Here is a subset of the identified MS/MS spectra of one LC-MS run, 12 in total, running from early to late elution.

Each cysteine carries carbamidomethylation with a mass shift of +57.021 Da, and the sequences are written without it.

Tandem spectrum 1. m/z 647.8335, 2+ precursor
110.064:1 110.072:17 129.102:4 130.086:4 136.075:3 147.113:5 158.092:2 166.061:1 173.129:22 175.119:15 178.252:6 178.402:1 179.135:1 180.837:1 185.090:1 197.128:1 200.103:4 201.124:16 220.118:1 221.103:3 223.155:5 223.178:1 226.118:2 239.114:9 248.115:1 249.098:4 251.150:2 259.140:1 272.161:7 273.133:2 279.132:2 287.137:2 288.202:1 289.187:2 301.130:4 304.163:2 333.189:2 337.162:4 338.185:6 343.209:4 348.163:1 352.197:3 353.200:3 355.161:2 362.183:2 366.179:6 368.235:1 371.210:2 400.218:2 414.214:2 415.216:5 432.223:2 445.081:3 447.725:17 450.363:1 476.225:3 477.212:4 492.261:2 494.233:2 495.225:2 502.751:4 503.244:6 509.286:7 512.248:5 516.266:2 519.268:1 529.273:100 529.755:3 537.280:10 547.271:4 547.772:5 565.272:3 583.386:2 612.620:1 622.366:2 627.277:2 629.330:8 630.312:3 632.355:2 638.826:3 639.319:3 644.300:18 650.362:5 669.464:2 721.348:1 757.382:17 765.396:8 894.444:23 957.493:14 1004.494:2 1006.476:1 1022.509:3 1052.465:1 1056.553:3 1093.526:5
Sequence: SLAQHIDPQER at M+1
Certainty: secure
Other possibilities: none
Matched peaks: 110.072: imm H, 158.092: y1-NH3, 173.129: a2, 175.119: y1, 200.103: internal AQ, 201.124: b2, 223.155: internal HI-CO, 226.118: internal PQ, 251.150: internal HI, 272.161: b3, 287.137: y2-NH3, 304.163: y2, 337.162: internal AQH, 355.161: internal PQE, 366.179: internal HID, 400.218: b4, 414.214: y3-H2O, 432.223: y3, 447.725: y7++, 494.233: internal QHID, 502.751: y8-H2O++, 503.244: y8-NH3++, 509.286: a5, 512.248: y4-NH3, 519.268: b5-H2O, 529.273: y4, 537.280: b5, 547.271: y9++, 547.772: y9++ iso1, 622.366: a6, 627.277: y5-NH3, 632.355: b6-H2O, 638.826: precursor-NH3++, 644.300: y5, 650.362: b6, 757.382: y6, 765.396: b7, 894.444: y7, 1004.494: y8-H2O, 1022.509: y8, 1093.526: y9

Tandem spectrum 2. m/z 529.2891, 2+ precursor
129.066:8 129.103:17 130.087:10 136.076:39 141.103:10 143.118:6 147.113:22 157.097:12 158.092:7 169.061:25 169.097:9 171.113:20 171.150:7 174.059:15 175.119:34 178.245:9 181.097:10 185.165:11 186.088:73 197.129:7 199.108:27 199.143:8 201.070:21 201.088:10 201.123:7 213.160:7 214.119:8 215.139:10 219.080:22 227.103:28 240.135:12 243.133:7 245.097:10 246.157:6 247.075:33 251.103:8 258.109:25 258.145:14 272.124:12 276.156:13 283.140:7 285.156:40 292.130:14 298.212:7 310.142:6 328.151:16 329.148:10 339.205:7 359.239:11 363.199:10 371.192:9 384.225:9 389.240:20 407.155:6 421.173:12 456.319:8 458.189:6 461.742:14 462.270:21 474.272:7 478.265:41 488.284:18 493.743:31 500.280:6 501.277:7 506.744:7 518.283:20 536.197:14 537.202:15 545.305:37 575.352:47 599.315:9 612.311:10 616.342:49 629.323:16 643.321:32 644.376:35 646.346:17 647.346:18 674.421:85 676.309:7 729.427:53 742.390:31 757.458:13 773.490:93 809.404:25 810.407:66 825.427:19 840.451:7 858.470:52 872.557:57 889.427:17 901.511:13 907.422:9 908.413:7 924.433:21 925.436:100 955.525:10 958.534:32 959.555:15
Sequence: TPEIQELAR at M+1
Certainty: secure
Other possibilities: none
Matched peaks: 158.092: y1-NH3, 171.113: a2, 175.119: y1, 181.097: b2-H2O, 199.108: b2, 246.157: y2, 310.142: b3-H2O, 328.151: b3, 359.239: y3, 478.265: y8++, 488.284: y4, 599.315: y5-NH3, 616.342: y5, 729.427: y6, 840.451: y7-H2O, 858.470: y7, 955.525: y8

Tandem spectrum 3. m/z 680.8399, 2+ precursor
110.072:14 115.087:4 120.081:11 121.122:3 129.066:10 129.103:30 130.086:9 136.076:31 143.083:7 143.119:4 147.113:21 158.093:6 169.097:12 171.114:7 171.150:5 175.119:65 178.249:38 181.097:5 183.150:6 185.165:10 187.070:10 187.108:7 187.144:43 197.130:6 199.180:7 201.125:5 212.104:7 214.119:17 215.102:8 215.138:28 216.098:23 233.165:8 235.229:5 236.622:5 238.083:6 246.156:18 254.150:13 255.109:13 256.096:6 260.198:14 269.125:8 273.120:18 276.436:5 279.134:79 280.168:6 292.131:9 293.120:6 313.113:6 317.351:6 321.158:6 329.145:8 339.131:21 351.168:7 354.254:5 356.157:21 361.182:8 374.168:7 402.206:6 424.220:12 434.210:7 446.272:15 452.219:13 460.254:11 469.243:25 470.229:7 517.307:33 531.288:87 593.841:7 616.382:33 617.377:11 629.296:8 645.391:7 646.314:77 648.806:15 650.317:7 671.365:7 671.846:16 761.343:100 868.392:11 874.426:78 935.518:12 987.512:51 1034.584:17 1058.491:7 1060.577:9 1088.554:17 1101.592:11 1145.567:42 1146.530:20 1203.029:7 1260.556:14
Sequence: TNGTLIDDAVADR
Certainty: secure
Other possibilities: none
Matched peaks: 143.119: internal AV-CO, 158.093: y1-NH3, 171.114: internal AV, 175.119: y1, 187.070: internal DA, 187.144: internal TL-CO, 197.130: internal TL-H2O, 215.138: internal TL, 216.098: b2, 255.109: b3-H2O, 256.096: b3-NH3, 273.120: b3, 356.157: b4-H2O, 361.182: y3, 374.168: b4, 460.254: y4, 469.243: b5-H2O, 470.229: b5-NH3, 531.288: y5, 646.314: y6, 761.343: y7, 874.426: y8, 987.512: y9, 1088.554: y10

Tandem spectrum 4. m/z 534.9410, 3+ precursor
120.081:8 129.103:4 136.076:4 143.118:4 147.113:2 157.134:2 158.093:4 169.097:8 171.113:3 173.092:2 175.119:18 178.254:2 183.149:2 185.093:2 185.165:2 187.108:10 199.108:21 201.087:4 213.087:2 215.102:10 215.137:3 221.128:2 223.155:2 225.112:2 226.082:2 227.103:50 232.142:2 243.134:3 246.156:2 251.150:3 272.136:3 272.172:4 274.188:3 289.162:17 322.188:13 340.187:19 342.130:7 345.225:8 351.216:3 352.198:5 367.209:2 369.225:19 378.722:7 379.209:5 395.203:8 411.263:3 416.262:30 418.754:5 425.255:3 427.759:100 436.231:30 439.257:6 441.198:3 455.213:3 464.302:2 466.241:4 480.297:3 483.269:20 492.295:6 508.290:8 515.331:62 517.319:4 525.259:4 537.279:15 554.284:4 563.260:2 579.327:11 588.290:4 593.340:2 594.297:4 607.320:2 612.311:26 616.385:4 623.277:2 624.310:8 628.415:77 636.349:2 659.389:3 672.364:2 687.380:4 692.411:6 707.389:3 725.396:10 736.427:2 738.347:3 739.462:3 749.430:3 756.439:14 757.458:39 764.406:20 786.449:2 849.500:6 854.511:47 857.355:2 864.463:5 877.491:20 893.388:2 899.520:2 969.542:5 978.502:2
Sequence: GTVHIALGDNSTFGGR at M+1
Certainty: secure
Other possibilities: none
Matched peaks: 120.081: imm F, 158.093: y1-NH3, 175.119: y1, 232.142: y2, 272.136: y3-NH3, 289.162: y3, 367.209: a4, 395.203: b4, 436.231: y4, 480.297: a5, 508.290: b5, 537.279: y5, 579.327: b6, 624.310: y6, 692.411: b7, 738.347: y7, 749.430: b8, 864.463: b9, 978.502: b10

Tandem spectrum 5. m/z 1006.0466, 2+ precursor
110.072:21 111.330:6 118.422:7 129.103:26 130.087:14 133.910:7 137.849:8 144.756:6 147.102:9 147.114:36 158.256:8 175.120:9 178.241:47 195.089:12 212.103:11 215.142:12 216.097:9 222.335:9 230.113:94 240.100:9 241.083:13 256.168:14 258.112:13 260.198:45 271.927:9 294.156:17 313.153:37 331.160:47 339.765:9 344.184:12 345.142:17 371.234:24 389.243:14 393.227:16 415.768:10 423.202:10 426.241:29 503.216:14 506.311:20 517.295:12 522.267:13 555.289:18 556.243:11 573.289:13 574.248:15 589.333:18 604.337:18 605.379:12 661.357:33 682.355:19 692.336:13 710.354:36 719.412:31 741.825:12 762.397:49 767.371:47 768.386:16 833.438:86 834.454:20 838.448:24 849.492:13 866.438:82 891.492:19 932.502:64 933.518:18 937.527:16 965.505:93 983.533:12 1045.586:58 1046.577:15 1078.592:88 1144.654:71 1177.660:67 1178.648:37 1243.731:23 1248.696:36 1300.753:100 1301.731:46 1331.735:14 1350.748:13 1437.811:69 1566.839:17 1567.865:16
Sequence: TQTLEHGVVIVATGSQEIK at M+1
Certainty: secure
Other possibilities: none
Matched peaks: 110.072: imm H, 129.103: y1-H2O, 130.087: y1-NH3, 147.114: y1, 195.089: internal HG, 212.103: b2-H2O, 215.142: internal TL, 216.097: internal SQ, 230.113: b2, 240.100: internal QE-H2O, 256.168: internal GVV, 258.112: internal QE, 260.198: y2, 294.156: internal HGV, 313.153: b3-H2O, 331.160: b3, 344.184: internal TLE, 345.142: internal SQE, 371.234: y3-H2O, 389.243: y3, 393.227: internal HGVV, 423.202: internal EHGV, 426.241: b4-H2O, 517.295: y4, 573.289: b5, 589.333: b11++, 604.337: y5, 661.357: y6, 682.355: a6, 692.336: b6-H2O, 710.354: b6, 719.412: y14++, 762.397: y7, 767.371: b7, 833.438: y8, 838.448: a8, 866.438: b8, 932.502: y9, 965.505: b9, 1045.586: y10, 1078.592: b10, 1144.654: y11, 1177.660: b11, 1243.731: y12, 1248.696: b12, 1300.753: y13, 1331.735: b13-H2O, 1437.811: y14, 1566.839: y15

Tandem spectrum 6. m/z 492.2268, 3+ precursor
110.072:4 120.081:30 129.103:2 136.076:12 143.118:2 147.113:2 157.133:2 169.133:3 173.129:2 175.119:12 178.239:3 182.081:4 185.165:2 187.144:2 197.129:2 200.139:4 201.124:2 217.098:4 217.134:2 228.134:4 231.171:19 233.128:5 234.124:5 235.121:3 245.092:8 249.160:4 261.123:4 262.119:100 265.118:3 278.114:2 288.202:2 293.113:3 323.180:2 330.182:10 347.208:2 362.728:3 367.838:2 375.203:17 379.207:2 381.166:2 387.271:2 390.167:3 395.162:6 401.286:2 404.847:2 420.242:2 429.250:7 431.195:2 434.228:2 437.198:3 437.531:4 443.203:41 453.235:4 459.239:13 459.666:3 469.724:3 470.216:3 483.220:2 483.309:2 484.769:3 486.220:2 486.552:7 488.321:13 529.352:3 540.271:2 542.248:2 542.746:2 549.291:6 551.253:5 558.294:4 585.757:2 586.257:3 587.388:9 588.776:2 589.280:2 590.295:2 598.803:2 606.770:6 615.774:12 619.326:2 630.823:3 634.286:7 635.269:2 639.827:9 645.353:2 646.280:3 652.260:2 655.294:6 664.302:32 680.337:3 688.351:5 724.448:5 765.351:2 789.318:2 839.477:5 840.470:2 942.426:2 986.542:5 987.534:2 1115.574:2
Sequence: FPEQYNEQLLR and a calcium ion in place of two protons (+37.947 Da), position not fixed by the fragments
Certainty: probable
Other possibilities: none
Matched peaks: 120.081: imm F, 136.076: imm Y, 175.119: y1, 217.134: a2, 288.202: y2, 367.838: y8+++, 401.286: y3, 443.203: y10+++, 486.220: precursor-H2O+++, 486.552: precursor-NH3+++, 529.352: y4, 542.248: y8-H2O++, 542.746: y8-NH3++, 551.253: y8++, 606.770: y9-H2O++, 615.774: y9++, 655.294: y10-H2O++, 664.302: y10++

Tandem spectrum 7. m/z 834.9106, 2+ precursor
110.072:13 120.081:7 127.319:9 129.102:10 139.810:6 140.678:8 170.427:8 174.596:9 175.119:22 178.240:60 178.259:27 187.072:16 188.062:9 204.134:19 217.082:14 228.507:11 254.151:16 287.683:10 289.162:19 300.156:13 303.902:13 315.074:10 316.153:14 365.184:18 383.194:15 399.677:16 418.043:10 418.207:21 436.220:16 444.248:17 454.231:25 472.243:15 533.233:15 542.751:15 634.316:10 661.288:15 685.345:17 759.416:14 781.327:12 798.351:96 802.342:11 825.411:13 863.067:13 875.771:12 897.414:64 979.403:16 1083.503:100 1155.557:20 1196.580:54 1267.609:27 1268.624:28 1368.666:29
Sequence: EGITALWVHQDENR at M+1
Certainty: secure
Other possibilities: none
Matched peaks: 110.072: imm H, 175.119: y1, 187.072: b2, 289.162: y2, 300.156: b3, 383.194: b4-H2O, 418.207: y3, 444.248: a5, 454.231: b5-H2O, 472.243: b5, 533.233: y4, 634.316: y10++, 661.288: y5, 781.327: y6-NH3, 798.351: y6, 825.411: precursor-H2O++, 897.414: y7, 1083.503: y8, 1196.580: y9, 1267.609: y10, 1368.666: y11

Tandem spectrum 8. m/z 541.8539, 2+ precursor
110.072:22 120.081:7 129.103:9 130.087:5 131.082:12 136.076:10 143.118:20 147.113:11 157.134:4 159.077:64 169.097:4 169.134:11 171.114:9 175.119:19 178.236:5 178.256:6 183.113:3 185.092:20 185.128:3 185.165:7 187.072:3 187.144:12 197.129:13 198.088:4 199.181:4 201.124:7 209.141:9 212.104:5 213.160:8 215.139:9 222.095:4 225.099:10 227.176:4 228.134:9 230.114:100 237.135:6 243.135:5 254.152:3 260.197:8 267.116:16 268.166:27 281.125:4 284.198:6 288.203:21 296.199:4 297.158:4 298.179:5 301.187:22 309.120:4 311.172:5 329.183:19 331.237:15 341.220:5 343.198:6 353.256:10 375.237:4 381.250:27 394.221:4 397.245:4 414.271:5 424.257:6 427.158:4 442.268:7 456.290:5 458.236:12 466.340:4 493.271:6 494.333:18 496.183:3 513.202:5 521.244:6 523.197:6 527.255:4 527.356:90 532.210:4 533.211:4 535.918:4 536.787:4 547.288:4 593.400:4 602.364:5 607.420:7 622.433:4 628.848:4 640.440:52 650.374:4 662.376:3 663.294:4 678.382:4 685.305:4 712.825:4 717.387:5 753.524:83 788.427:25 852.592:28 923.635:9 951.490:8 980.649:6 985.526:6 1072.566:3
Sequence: TGAVLLPVAIK at M+1
Certainty: secure
Other possibilities: none
Matched peaks: 129.103: y1-H2O, 130.087: y1-NH3, 131.082: a2, 143.118: internal AV-CO, 147.113: y1, 157.134: internal AI-CO, 159.077: b2, 169.134: internal PV-CO, 171.114: internal AV, 185.128: internal AI, 185.165: internal VL-CO, 197.129: internal PV, 199.181: internal LL-CO, 212.104: b3-H2O, 213.160: internal VL, 227.176: internal LL, 228.134: internal GAV, 230.114: b3, 260.197: y2, 268.166: internal PVA, 284.198: internal AVL, 301.187: a4, 311.172: b4-H2O, 329.183: b4, 331.237: y3, 341.220: internal GAVL, 381.250: internal LPVA, 414.271: a5, 424.257: b5-H2O, 442.268: b5, 527.356: y5, 640.440: y6, 753.524: y7, 852.592: y8, 923.635: y9, 980.649: y10

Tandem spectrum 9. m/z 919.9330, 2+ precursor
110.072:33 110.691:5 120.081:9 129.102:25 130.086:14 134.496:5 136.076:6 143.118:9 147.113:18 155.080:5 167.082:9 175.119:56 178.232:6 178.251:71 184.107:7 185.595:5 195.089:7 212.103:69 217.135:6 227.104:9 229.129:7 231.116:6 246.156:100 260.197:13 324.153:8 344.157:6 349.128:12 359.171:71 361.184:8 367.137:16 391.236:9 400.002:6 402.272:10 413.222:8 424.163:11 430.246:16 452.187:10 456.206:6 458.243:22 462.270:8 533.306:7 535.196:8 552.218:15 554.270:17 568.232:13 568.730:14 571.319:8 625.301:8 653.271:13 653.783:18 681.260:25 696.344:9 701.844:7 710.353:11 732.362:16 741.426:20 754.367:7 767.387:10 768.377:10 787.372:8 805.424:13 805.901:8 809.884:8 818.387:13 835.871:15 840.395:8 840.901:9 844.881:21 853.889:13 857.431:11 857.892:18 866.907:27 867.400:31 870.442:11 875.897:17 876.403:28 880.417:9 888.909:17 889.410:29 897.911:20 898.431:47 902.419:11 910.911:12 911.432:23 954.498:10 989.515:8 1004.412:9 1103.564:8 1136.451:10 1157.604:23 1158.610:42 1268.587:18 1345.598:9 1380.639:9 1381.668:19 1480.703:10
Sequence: DNHGQEPPEMVAAAMLK at M+1
Certainty: secure
Other possibilities: none
Matched peaks: 110.072: imm H, 129.102: y1-H2O, 130.086: y1-NH3, 147.113: y1, 260.197: y2, 349.128: b3-H2O, 367.137: b3, 391.236: y3, 424.163: b4, 462.270: y4, 533.306: y5, 535.196: b5-NH3, 552.218: b5, 568.232: b10++, 568.730: b10++ iso1, 653.271: b12++, 681.260: b6, 910.911: precursor-NH3++, 1004.412: b9, 1157.604: y11, 1158.610: y11 iso1

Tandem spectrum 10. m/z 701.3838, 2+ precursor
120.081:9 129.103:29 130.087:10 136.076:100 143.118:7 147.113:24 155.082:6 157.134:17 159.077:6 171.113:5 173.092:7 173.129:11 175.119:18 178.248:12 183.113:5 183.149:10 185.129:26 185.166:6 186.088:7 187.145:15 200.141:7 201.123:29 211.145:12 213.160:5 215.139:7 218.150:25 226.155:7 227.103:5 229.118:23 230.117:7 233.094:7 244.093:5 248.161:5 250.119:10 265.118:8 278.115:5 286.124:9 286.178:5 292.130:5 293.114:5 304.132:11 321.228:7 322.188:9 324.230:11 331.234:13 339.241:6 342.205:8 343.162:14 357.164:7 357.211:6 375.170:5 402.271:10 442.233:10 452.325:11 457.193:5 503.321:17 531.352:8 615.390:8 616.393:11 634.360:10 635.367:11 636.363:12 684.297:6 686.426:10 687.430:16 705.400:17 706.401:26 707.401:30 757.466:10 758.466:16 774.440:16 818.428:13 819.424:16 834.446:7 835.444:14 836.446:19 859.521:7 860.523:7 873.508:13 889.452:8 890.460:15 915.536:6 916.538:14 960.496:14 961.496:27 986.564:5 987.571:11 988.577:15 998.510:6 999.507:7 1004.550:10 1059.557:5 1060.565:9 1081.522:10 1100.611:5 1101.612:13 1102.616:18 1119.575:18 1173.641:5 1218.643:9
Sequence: EVLVAAGQLVMDR at M+1
Certainty: probable
Other possibilities: none
Matched peaks: 175.119: y1, 201.123: a2, 229.118: b2, 342.205: b3, 636.363: y12++, 818.428: y7, 819.424: y7 iso1, 889.452: y8, 890.460: y8 iso1, 960.496: y9, 961.496: y9 iso1, 1059.557: y10, 1060.565: y10 iso1

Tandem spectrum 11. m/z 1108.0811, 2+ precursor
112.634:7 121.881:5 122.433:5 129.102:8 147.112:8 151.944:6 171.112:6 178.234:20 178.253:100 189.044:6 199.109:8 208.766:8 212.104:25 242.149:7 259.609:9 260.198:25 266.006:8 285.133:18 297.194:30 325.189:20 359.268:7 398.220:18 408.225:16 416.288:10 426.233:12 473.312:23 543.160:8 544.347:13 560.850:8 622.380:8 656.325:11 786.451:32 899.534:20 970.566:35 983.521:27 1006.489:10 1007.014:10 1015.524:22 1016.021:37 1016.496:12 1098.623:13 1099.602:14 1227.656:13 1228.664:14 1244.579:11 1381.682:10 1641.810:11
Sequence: ALPGGLTTEM[+15.9949]EQALNQAGGVLK at M+1
Certainty: secure
Other possibilities: none
Matched peaks: 129.102: y1-H2O, 147.112: y1, 212.104: internal PGG, 260.198: y2, 325.189: internal LPGG, 359.268: y3, 416.288: y4, 426.233: internal PGGLT, 473.312: y5, 544.347: y6, 786.451: y8, 899.534: y9, 970.566: y10, 983.521: y20-CH4SO++, 1007.014: y20-NH3++, 1015.524: y20++, 1016.021: y20++ iso1, 1098.623: y11, 1227.656: y12, 1228.664: y12 iso1, 1244.579: b12

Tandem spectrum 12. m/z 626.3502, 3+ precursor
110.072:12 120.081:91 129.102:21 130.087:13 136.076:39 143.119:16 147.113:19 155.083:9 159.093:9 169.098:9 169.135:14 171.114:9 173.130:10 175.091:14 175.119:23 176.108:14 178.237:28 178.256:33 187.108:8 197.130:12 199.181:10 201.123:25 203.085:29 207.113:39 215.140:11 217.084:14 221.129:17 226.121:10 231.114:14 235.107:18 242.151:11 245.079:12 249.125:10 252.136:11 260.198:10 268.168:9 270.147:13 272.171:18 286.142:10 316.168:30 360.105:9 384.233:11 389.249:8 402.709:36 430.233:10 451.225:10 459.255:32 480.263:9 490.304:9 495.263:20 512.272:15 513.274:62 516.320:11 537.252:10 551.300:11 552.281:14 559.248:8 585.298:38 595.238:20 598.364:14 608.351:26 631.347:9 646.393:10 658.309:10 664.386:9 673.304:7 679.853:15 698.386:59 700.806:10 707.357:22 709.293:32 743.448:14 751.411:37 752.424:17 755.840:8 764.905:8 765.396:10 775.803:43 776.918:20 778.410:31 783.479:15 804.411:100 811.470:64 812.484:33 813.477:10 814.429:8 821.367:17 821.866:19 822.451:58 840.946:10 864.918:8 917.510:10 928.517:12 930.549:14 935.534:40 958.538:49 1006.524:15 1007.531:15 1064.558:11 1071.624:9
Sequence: REALDLIFLPGLSTSDK at M+2
Certainty: secure
Other possibilities: none
Matched peaks: 120.081: imm F, 129.102: y1-H2O, 130.087: y1-NH3, 147.113: y1, 175.091: y3++, 268.168: internal LPG, 402.709: y8++, 459.255: y9++, 537.252: y5, 585.298: b5, 698.386: b6, 707.357: y7, 751.411: y14-NH3++, 783.479: a7, 804.411: y8, 811.470: b7, 930.549: a8, 958.538: b8, 1064.558: y10, 1071.624: b9

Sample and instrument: The sample material stems from Moorella thermoacetica ATCC 39073. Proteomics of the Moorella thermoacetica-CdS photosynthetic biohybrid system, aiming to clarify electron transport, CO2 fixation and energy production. Sample details: strain: ATCC 39073. Proteolytic enzyme: trypsin. Spectra from Orbitrap Fusion Lumos, fragmentation method HCD.